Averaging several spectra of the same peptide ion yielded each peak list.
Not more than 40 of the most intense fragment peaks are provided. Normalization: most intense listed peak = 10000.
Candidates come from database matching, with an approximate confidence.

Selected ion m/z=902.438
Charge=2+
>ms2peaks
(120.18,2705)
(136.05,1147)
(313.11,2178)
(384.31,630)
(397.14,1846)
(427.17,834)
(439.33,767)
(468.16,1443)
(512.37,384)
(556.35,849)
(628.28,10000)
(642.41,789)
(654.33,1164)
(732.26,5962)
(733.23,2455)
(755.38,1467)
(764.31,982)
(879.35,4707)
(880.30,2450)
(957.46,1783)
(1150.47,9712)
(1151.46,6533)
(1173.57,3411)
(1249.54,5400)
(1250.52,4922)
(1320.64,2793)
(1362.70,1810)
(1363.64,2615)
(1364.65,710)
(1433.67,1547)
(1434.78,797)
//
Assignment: ELQALVAEAFGPGGEC[Carbamidomethyl]R
Posterior probability: 90%
Modifications: carbamidomethylation on C16 | Calculated monoisotopic mass: 1802.8621 Da | Backbone bonds with an ion: 6 of 16 | Organism: Zea mays
Fragment matches: 120.18 imm(F) | 654.33 b6 | 732.26 y7 | 733.23 y7 13C | 879.35 y8 | 880.30 y8 13C | 1150.47 y11 | 1151.46 y11 13C | 1249.54 y12 | 1250.52 y12 13C | 1362.70 y13 | 1433.67 y14 | 1434.78 y14 13C

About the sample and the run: The biological source of the sample is Zea mays. Fragmentation was carried out by HCD. MS2 resolution: low (0.5 m/z tolerance).